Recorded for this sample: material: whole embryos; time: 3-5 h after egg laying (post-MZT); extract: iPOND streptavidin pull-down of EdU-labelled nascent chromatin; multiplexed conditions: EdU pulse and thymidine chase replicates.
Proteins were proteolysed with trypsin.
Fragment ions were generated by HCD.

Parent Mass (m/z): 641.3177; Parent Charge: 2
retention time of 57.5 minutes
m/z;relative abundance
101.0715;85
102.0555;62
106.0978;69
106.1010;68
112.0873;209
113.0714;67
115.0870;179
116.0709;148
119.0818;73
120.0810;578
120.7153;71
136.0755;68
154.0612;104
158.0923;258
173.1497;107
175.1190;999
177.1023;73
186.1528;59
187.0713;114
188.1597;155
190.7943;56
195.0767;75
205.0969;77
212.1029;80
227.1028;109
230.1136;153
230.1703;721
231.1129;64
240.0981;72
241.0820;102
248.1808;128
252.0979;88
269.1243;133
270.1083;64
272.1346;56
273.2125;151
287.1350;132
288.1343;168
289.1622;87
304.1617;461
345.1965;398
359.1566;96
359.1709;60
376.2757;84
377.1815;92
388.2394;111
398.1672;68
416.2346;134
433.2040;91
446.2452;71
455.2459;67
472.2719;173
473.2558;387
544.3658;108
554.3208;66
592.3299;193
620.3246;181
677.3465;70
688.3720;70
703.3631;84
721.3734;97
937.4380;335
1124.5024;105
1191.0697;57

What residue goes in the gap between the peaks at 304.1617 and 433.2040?
The observed gap, 129.0423, agrees with the residue mass of glutamate (E), 129.0426.

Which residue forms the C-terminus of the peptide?
Arginine (R).

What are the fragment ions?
{"175.1190": "y1", "230.1703": "tag ion", "120.0810": "imm(F)", "304.1617": "y2", "345.1965": "b1", "473.2558": "b3", "937.4380": "y8", "158.0923": "y1-NH3", "112.0873": "imm(R-NH3)", "592.3299": "a4", "620.3246": "b4", "230.1136": "internal-TQ", "416.2346": "b2", "287.1350": "y2-NH3", "388.2394": "a2", "721.3734": "b5", "359.1566": "internal-TQE", "377.1815": "internal-FTQ", "433.2040": "y3", "101.0715": "imm(Q)", "703.3631": "b5-H2O", "212.1029": "internal-TQ-H2O", "205.0969": "internal-GF", "177.1023": "internal-GF-CO", "455.2459": "b3-H2O", "102.0555": "imm(E)", "359.1709": "internal-FTQ-H2O"}

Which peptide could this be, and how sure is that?
[+229.1629]-N[+0.9840]AGFTQEER (confidence 99%)

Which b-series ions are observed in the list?
b1, b2, b3, b4 and b5.

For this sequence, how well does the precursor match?
Calculation gives m/z 641.3173, hence an error of +0.7 ppm.